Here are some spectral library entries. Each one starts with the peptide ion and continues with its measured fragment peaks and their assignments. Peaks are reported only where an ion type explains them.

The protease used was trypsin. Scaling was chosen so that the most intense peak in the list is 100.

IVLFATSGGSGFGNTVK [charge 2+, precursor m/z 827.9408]
BEGIN PEAKS
  326.247 | 43 = b3
  332.195 | 9 = internal LFA
  444.243 | 11 = y4-NH3
  445.312 | 10 = a4
  461.264 | 10 = y4
  473.305 | 52 = b4
  516.350 | 13 = a5
  518.290 | 21 = y5
  544.345 | 58 = b5
  547.262 | 14 = y12-H2O^2+
  591.788 | 12 = y13^2+
  627.388 | 29 = b6-H2O
  645.391 | 11 = b6
  656.317 | 13 = y14-H2O^2+
  665.328 | 11 = y14^2+
  712.859 | 8 = y15-H2O^2+
  713.352 | 10 = y15-NH3^2+
  714.415 | 11 = b7-H2O
  722.376 | 65 = y7
  732.415 | 15 = b7
  771.436 | 16 = b8-H2O
  818.925 | 28 = prec-H2O^2+
  866.432 | 40 = y9
  923.458 | 100 = y10
  1010.485 | 78 = y11
  1111.529 | 34 = y12
  1182.581 | 45 = y13
  1442.736 | 89 = y15
END PEAKS
Conf.: 0.99

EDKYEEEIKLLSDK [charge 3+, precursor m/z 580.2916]
BEGIN PEAKS
  262.134 | 2 = y2
  408.753 | 2 = y7^2+
  518.220 | 6 = b4-H2O
  551.195 | 4 = internal YEEE
  575.331 | 10 = y5
  593.819 | 2 = y10-NH3^2+
  675.352 | 3 = y11-NH3^2+
  683.855 | 14 = y11^2+
  685.420 | 2 = y6-H2O
  703.428 | 17 = y6
  796.877 | 4 = b13^2+
  905.357 | 3 = b7-H2O
  923.363 | 3 = b7
  1036.437 | 3 = b8
  1494.804 | 21 = y12
  1609.820 | 14 = y13
  1738.861 | 100 = prec
END PEAKS
Conf.: 0.99